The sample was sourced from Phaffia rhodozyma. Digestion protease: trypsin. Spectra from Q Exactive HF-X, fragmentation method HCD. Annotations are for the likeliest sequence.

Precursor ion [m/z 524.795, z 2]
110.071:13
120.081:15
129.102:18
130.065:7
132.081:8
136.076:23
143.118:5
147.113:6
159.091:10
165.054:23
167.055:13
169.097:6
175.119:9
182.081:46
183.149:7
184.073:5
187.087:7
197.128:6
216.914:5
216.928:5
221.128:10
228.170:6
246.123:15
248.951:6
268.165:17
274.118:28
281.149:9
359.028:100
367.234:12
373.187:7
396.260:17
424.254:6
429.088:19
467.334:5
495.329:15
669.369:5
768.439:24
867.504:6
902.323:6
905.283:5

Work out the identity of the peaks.
mz,ion
182.081,y(1) +Y
281.149,y(2) +V
274.118,b(2) +SW
373.187,b(3) +V
669.369,b(6) +KPA
768.439,b(7) +V
867.504,b(8) +V
246.123,a(2)
268.165,internal-PAV
367.234,internal-PAVV
396.260,internal-VKPA
136.076,imm. Y
159.091,imm. W

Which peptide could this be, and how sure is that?
SWVKPAVVY [very strong, 99%]

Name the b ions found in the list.
b2, b3, b6, b7 and b8.

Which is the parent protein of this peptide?
RNA helicase (A0A0F7SFG0), residues 275 to 283.